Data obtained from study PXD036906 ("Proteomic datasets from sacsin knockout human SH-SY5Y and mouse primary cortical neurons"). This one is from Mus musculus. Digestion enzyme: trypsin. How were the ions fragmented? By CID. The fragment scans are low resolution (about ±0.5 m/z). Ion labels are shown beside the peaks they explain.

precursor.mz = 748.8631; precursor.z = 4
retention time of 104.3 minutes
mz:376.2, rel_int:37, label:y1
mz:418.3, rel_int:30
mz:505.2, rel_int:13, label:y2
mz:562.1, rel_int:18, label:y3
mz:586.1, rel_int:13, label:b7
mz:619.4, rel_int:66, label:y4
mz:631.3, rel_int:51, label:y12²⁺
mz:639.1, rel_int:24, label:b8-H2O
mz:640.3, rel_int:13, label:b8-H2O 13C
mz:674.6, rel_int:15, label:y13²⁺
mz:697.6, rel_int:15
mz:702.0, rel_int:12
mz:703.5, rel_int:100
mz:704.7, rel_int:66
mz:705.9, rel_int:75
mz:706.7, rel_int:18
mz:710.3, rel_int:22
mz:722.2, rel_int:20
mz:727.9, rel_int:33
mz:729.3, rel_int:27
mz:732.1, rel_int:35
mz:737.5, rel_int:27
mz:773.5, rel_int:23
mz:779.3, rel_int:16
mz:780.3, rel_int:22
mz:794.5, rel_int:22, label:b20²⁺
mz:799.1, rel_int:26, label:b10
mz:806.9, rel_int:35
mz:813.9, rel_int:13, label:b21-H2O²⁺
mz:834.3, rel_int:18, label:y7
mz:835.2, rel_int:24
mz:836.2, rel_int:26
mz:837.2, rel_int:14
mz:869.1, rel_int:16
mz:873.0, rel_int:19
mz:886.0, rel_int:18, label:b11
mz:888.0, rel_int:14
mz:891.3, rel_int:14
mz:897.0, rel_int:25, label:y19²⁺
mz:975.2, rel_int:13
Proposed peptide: (+42.01)-AASAAATAAASAATAASAASGSPGSGEGSAGGEK(+229.16) (fairly high)
Mods: acetylation on the N-terminus and a TMT 6/10/11-plex tag on K34; Error: +0.4 ppm; Share of listed intensity explained: 34%; Backbone bonds with an ion: 12 of 33; Protein's organism: Mus musculus